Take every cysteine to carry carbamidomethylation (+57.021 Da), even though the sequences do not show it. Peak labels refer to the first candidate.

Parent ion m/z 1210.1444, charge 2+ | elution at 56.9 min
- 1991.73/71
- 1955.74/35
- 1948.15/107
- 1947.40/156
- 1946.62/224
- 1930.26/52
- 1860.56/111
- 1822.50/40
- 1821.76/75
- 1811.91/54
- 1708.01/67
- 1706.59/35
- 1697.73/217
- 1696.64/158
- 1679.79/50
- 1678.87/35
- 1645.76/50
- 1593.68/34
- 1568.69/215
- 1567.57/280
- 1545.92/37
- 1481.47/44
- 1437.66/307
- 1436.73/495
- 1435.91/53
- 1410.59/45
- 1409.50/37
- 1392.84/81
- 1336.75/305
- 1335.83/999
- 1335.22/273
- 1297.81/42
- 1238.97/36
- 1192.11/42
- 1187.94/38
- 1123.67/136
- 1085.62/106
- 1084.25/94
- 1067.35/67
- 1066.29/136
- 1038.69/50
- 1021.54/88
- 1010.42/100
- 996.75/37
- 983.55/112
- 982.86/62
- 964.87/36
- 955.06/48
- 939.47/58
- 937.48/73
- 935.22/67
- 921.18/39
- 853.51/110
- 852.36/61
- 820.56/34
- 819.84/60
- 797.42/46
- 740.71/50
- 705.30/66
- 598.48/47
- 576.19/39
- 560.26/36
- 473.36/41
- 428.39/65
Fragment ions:
  598.48 y6
  939.47 y9
  1010.42 y10
  1123.67 y11
  1335.83 y13
  1436.73 y14
  1567.57 y15
  1696.64 y16
  1946.62 y18
  473.36 b4
  560.26 b5
  852.36 b7
  983.55 b8
  1084.25 b9
  1409.50 b12
  1593.68 b14
  1706.59 b15
  1821.76 b16
  1991.73 b18
  1679.79 y16-17
  705.30 b6-18
  1066.29 b9-18
  1067.35 b9-18 iso1
  1336.75 y13 iso1
  1437.66 y14 iso1
  1568.69 y15 iso1
Best match: YPLVSYEMTPDIALLDAVIPAK [confident]
Formula: C113H179N23O33S; Calculated monoisotopic mass: 2418.2756 Da; Mass error: -0.6 ppm; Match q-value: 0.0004; Taxon: Acetobacterium wieringae; Order not fixed by the main ion series: Y1-V4, P10-D11, A17-V18, I19-K22

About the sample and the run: The study covers Acetobacterium wieringae and Anaerotignum neopropionicum DSM 3847. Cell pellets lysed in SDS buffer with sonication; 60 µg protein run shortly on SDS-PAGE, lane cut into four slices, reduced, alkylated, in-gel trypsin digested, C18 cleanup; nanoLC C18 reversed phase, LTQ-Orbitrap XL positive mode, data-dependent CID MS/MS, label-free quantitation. Experimental condition: strain: Acetobacterium wieringae strain JM + Anaerotignum neopropionicum DSM 3847; material: cell pellet; treatment: carbon monoxide with 20 mM acetate; medium: basal medium with 1 mM formate, 0.1 g/L yeast extract, 20 mM acetate, CO/N2/CO2 (50:30:20) headspace; time: day 15; extract: SDS lysate, in-gel trypsin digest; fraction: gel slice 2. The sample was digested using trypsin. Ion dissociation was performed by CID. Fragment m/z values are accurate only to about 0.5.